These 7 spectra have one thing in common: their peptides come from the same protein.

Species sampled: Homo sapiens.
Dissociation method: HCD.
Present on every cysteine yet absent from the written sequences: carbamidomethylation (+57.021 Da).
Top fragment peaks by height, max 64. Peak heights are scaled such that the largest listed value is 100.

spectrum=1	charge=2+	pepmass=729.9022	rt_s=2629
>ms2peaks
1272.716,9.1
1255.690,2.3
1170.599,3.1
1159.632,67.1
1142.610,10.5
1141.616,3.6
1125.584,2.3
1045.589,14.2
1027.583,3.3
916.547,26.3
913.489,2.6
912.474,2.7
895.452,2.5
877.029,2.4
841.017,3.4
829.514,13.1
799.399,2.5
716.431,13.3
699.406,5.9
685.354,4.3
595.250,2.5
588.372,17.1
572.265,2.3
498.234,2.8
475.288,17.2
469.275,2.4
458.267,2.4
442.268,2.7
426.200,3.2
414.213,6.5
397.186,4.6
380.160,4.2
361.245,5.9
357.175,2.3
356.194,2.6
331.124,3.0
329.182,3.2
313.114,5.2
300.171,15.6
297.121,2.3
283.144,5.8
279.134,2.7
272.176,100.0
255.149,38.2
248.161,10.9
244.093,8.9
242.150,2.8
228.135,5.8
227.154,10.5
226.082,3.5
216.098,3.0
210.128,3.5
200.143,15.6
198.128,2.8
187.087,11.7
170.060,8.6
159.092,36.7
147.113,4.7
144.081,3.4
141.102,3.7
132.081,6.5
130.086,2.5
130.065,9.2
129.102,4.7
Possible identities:
  WINESLQLNLTK (99%)
Identified fragments: 129.102 [y1-H2O], 130.086 [y1-NH3], 147.113 [y1], 159.092 [immonium W], 216.098 [internal-NE-CO], 226.082 [internal-NE-H2O], 228.135 [internal-IN], 242.150 [internal-LQ], 244.093 [internal-NE], 248.161 [y2], 272.176 [a2], 300.171 [b2], 313.114 [internal-NES-H2O], 329.182 [internal-SLQ], 331.124 [internal-NES], 356.194 [internal-QLN], 357.175 [internal-INE], 361.245 [y3], 397.186 [b3-NH3], 414.213 [b3], 442.268 [internal-SLQL], 469.275 [internal-LQLN], 475.288 [y4], 588.372 [y5], 699.406 [y6-NH3], 716.431 [y6], 829.514 [y7], 916.547 [y8], 1027.583 [y9-H2O], 1045.589 [y9], 1141.616 [y10-H2O], 1142.610 [y10-NH3], 1159.632 [y10], 1255.690 [y11-NH3], 1272.716 [y11]

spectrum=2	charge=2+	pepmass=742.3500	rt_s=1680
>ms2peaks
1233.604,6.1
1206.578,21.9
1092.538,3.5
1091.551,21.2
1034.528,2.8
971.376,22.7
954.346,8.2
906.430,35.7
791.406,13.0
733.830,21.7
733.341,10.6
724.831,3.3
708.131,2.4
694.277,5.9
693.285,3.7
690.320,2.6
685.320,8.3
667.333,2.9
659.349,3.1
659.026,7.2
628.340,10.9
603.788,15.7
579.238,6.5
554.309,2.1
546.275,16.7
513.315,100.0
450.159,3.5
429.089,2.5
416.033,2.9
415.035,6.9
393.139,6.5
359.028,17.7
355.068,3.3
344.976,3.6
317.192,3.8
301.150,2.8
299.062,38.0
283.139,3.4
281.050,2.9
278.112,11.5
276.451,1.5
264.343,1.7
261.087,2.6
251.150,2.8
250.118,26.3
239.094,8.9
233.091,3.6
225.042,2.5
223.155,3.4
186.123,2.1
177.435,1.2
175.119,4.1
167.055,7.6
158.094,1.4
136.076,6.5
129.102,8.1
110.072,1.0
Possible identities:
  NYDGKDYDPVAAR (90%)
Identified fragments: 136.076 [immonium Y], 158.094 [y1-NH3], 175.119 [y1], 186.123 [internal-GK], 250.118 [a2], 261.087 [b2-NH3], 278.112 [b2], 301.150 [internal-DGK], 317.192 [y3], 393.139 [b3], 450.159 [b4], 513.315 [y5], 546.275 [y10^2+], 603.788 [y11^2+], 628.340 [y6], 685.320 [y12^2+], 693.285 [b6], 733.341 [precursor-H2O^2+], 733.830 [precursor-NH3^2+], 791.406 [y7], 906.430 [y8], 954.346 [b8-NH3], 971.376 [b8], 1034.528 [y9], 1091.551 [y10], 1206.578 [y11]

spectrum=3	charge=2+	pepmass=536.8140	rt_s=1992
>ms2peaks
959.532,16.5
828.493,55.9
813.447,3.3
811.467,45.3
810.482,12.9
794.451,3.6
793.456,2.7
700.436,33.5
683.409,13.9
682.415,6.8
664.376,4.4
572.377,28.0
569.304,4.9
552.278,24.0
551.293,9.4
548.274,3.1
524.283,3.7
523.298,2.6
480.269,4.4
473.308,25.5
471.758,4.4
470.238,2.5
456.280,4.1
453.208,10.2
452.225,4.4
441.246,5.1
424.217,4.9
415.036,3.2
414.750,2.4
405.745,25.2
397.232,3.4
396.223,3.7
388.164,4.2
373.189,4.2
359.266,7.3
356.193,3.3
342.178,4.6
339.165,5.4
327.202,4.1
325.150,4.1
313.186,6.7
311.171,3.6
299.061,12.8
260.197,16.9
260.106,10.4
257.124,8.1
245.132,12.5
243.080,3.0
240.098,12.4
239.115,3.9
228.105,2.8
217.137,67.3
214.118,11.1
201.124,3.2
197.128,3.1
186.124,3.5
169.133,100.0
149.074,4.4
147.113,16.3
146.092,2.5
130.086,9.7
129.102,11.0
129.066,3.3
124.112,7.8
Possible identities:
  LMQQVNVLK (99%)
Identified fragments: 129.102 [y1-H2O], 130.086 [y1-NH3], 147.113 [y1], 186.124 [internal-VN-CO], 214.118 [internal-VN], 217.137 [a2], 245.132 [b2], 257.124 [internal-QQ], 260.106 [internal-MQ], 260.197 [y2], 313.186 [internal-VNV], 327.202 [internal-NVL], 342.178 [internal-QVN], 356.193 [internal-QQV], 359.266 [y3], 373.189 [b3], 388.164 [internal-MQQ], 414.750 [y7^2+], 441.246 [internal-QVNV], 456.280 [y4-NH3], 470.238 [internal-QQVN], 471.758 [y8-NH3^2+], 473.308 [y4], 480.269 [y8^2+], 572.377 [y5], 683.409 [y6-NH3], 700.436 [y6], 811.467 [y7-NH3], 828.493 [y7], 959.532 [y8]

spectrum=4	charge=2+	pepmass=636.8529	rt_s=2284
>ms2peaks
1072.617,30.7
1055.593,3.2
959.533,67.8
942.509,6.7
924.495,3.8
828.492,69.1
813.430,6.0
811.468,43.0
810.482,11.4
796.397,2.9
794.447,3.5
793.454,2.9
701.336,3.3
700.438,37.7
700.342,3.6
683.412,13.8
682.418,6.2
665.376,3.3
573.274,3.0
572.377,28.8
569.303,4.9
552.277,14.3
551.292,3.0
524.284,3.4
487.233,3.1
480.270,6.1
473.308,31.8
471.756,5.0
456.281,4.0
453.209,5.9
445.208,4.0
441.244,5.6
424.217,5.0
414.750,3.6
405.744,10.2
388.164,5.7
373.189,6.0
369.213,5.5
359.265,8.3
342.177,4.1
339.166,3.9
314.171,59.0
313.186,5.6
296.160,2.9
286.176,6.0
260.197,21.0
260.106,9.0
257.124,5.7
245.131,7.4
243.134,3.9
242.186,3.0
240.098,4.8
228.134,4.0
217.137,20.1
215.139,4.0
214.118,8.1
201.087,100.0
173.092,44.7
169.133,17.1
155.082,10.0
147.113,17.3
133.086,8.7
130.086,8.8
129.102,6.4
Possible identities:
  AELMQQVNVLK (99%)
Identified fragments: 129.102 [y1-H2O], 130.086 [y1-NH3], 147.113 [y1], 173.092 [a2], 201.087 [b2], 214.118 [internal-VN], 215.139 [internal-EL-CO], 217.137 [internal-LM-CO], 228.134 [internal-QV], 242.186 [y2-H2O], 243.134 [internal-EL], 245.131 [internal-LM], 257.124 [internal-QQ], 260.106 [internal-MQ], 260.197 [y2], 286.176 [a3], 296.160 [b3-H2O], 313.186 [internal-VNV], 314.171 [b3], 342.177 [internal-QVN], 359.265 [y3], 373.189 [internal-LMQ], 388.164 [internal-MQQ], 414.750 [y7^2+], 441.244 [internal-QVNV], 445.208 [b4], 456.281 [y4-NH3], 471.756 [y8-NH3^2+], 473.308 [y4], 480.270 [y8^2+], 487.233 [internal-MQQV], 572.377 [y5], 573.274 [b5], 683.412 [y6-NH3], 700.438 [y6], 811.468 [y7-NH3], 828.492 [y7], 942.509 [y8-NH3], 959.533 [y8], 1055.593 [y9-NH3], 1072.617 [y9]

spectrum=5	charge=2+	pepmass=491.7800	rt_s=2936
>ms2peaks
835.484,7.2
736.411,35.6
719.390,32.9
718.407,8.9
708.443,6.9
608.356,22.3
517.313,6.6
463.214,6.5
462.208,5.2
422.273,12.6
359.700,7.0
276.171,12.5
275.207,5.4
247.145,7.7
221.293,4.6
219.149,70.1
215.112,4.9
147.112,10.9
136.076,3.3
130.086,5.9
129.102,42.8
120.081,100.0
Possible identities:
  FVQWFKK (99%)
Identified fragments: 120.081 [immonium F], 129.102 [y1-H2O], 130.086 [y1-NH3], 147.112 [y1], 219.149 [a2], 247.145 [b2], 275.207 [y2], 276.171 [internal-FK], 422.273 [y3], 608.356 [y4], 719.390 [y5-NH3], 736.411 [y5], 835.484 [y6]

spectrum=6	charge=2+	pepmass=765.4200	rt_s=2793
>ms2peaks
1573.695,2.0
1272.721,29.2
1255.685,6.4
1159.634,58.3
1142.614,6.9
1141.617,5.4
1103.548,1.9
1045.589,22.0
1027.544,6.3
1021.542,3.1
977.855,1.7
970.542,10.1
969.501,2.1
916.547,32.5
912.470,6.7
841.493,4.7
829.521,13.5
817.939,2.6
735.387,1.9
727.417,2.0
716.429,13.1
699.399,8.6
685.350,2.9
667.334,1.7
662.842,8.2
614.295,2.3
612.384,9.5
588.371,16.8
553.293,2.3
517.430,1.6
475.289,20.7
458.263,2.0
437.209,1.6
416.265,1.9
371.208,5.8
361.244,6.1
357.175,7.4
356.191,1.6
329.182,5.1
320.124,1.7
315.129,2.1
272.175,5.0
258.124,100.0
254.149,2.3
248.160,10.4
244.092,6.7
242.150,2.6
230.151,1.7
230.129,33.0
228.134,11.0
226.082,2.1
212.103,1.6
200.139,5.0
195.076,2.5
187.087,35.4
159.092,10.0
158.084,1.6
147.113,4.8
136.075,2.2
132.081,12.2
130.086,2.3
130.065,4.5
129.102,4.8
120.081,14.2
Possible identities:
  AWINESLQLNLTK (99%)
Identified fragments: 129.102 [y1-H2O], 130.086 [y1-NH3], 147.113 [y1], 159.092 [immonium W], 200.139 [internal-IN-CO], 226.082 [internal-NE-H2O], 228.134 [internal-IN], 230.129 [a2], 230.151 [y2-H2O], 242.150 [internal-LQ], 244.092 [internal-NE], 248.160 [y2], 258.124 [b2], 329.182 [internal-SLQ], 356.191 [internal-QLN], 357.175 [internal-INE], 361.244 [y3], 371.208 [b3], 458.263 [y4-NH3], 475.289 [y4], 588.371 [y5], 614.295 [b5], 699.399 [y6-NH3], 716.429 [y6], 829.521 [y7], 916.547 [y8], 1045.589 [y9], 1141.617 [y10-H2O], 1142.614 [y10-NH3], 1159.634 [y10], 1255.685 [y11-NH3], 1272.721 [y11]

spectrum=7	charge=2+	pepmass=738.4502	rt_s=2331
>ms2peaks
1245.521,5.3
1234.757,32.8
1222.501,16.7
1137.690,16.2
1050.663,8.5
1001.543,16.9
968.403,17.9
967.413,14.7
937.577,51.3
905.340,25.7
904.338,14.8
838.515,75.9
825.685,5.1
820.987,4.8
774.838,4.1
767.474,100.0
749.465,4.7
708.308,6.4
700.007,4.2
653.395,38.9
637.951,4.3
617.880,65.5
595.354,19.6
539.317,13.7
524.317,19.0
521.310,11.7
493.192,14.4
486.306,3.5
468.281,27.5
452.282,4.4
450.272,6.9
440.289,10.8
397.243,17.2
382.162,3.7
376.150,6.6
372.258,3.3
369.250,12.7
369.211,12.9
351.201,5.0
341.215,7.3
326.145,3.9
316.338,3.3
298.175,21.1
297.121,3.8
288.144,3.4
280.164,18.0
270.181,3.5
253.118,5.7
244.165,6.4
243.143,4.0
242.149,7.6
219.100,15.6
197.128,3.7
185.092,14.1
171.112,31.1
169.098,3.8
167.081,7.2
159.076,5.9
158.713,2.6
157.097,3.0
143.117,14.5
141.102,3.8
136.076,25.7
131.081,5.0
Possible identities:
  AVAPSLVAPALNKPK (99%)
Identified fragments: 141.102 [internal-AP-CO], 143.117 [a2], 157.097 [internal-PS-CO], 167.081 [internal-PS-H2O], 169.098 [internal-AP], 171.112 [b2], 185.092 [internal-PS], 242.149 [b3], 243.143 [internal-NK], 244.165 [y2], 280.164 [internal-PSL-H2O], 298.175 [internal-PSL], 369.211 [internal-APSL], 372.258 [y3], 397.243 [internal-PSLV], 468.281 [internal-PSLVA], 486.306 [y4], 521.310 [b6-H2O], 524.317 [internal-PALNK], 539.317 [b6], 617.880 [y12^2+], 653.395 [y13^2+], 767.474 [y7], 838.515 [y8], 937.577 [y9], 1050.663 [y10], 1137.690 [y11], 1234.757 [y12]

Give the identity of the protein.
Microtubule-associated protein RP/EB family member 1 (MAPRE1, Q15691).

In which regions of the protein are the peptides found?
AWINESLQLNLTK (22-34), WINESLQLNLTK (23-34), FVQWFKK (107-113), NYDGKDYDPVAAR (118-130), AVAPSLVAPALNKPK (136-150), AELMQQVNVLK (194-204), LMQQVNVLK (196-204).

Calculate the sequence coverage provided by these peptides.
Out of 268 residues, 59; that is 22%.